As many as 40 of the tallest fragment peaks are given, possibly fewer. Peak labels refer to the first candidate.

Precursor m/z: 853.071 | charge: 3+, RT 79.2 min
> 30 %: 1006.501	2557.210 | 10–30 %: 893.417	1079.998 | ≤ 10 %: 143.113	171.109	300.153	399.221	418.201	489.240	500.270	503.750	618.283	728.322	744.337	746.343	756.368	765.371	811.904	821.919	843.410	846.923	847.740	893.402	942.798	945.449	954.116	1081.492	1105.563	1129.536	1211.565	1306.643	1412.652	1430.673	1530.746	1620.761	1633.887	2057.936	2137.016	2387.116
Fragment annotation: 418.201 [y3 +ENR]; 489.240 [y4 +A]; 618.283 [y5 +E]; 746.343 [y6 +Q]; 893.417 [y7 +F]; 1006.501 [y8 +I]; 503.750 [y8^2+]; 1105.563 [y9 +V]; 1306.643 [y11 +NS]; 2057.936 [y18]; 1079.998 [y19^2+ +T]; 1129.536 [y20^2+ +V]; 2387.116 [y21 +E]; 300.153 [b3 +GLE]; 399.221 [b4 +V]; 500.270 [b5 +T]; 744.337 [b7 +DE]; 843.410 [b8 +V]; 728.322 [y6-18]; 2557.210 [precursor]
Best hit: GLEVTDEVADSINSVIFQEAENR with a sodium ion in place of a proton (+21.982 Da) (unlocalised) (confidence 90%)
Protein: Ornithine carbamoyltransferase (CPM_1356, A0A1N5VER8)
Location: 269-291

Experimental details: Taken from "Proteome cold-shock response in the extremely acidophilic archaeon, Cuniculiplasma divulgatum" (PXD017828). The sample derives from Cuniculiplasma divulgatum. Conditions of this sample: strain: S5 (JCM 30642T); material: cells; medium: modified DSMZ medium 88. The proteins were cleaved with trypsin.